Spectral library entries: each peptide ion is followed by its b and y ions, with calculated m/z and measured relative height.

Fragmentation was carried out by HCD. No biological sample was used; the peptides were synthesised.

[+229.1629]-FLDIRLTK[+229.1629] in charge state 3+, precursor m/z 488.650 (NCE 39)
373.7579;20 (y4²⁺)
376.2757;40 (y1)
377.2386;60 (b1)
430.3000;999 (y5²⁺)
437.7710;20 (b5²⁺)
477.3234;50 (y2)
490.3227;30 (b2)
590.4075;50 (y3)
605.3496;240 (b3)

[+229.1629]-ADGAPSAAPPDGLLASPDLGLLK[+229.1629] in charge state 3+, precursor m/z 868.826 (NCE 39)
301.2073;30 (b1)
376.2757;360 (y1)
416.2343;110 (b2)
473.2557;60 (b3)
489.3598;300 (y2)
492.8182;40 (y7²⁺)
544.2928;390 (b4)
602.4438;90 (y3)
641.3456;20 (b5)
659.4653;270 (y4)
728.3776;110 (b6)
772.5494;170 (y5)
799.4147;390 (b7)
819.4874;10 (y14²⁺)
868.0138;80 (y15²⁺)
870.4518;999 (b8)
887.5764;60 (y6)
984.6291;350 (y7)
1071.6611;150 (y8)
1142.6982;120 (y9)
1179.5844;20 (b11)
1236.6058;20 (b12)
1255.7823;50 (y10)
1349.6898;20 (b13)

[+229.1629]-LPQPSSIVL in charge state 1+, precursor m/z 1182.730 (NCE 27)
343.2543;430 (b1)
440.3070;40 (b2)
568.3656;659 (b3)
615.3712;370 (y6)
665.4184;20 (b4)
743.4298;20 (y7)
752.4504;100 (b5)
839.4824;170 (b6)
840.4825;999 (y8)
952.5665;460 (b7)
1051.6349;430 (b8)

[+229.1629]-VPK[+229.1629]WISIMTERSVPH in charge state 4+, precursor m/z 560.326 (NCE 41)
156.0768;999 (y1)
253.1295;310 (y2)
329.2386;340 (b1)
392.2783;480 (b3²⁺)
485.3179;380 (b4²⁺)
541.8600;190 (b5²⁺)
585.3760;340 (b6²⁺)
600.6917;340 (b11³⁺)
629.7024;380 (b12³⁺)
641.9180;100 (b7²⁺)
662.7252;130 (b13³⁺)
707.4382;40 (b8²⁺)
724.3737;40 (y6)
822.4834;60 (b10²⁺)
825.4213;100 (y7)
956.4619;100 (y8)
1069.5459;30 (y9)
1156.5779;80 (y10)

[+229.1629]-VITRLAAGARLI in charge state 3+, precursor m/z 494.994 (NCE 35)
132.1019;317 (y1)
245.1860;222 (y2)
329.2386;381 (b1)
350.2394;920 (b4²⁺)
401.2871;95 (y3)
406.7814;111 (b5²⁺)
442.3227;761 (b2)
477.8185;174 (b7²⁺)
506.3293;444 (b8²⁺)
521.3300;127 (y10²⁺)
529.3456;682 (y5)
541.8478;571 (b9²⁺)
543.3704;190 (b3)
577.8720;412 (y11²⁺)
600.3828;983 (y6)
671.4199;999 (y7)
784.5040;587 (y8)

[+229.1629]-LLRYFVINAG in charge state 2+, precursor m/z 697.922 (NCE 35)
147.0764;147 (y2)
261.1194;158 (y3)
343.2543;126 (b1)
374.2034;42 (y4)
456.3383;42 (b2)
461.7892;242 (b5²⁺)
511.3234;347 (b6²⁺)
567.8655;358 (b7²⁺)
612.4395;63 (b3)
624.8870;999 (b8²⁺)
660.4055;189 (b9²⁺)
922.5712;105 (b5)
1021.6396;263 (b6)
1052.5887;63 (y9)
1134.7236;126 (b7)

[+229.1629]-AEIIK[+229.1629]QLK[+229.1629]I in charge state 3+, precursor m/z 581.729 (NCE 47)
301.2073;340 (b1)
430.2499;999 (b2)
489.3598;360 (y2)
507.3416;170 (b5²⁺)
543.3340;659 (b3)
571.3709;190 (b6²⁺)
600.9258;60 (y6²⁺)
602.4438;190 (y3)
627.9129;80 (b7²⁺)
656.4180;350 (b4)
721.9892;20 (y8²⁺)
730.5024;200 (y4)
1087.7604;30 (y5)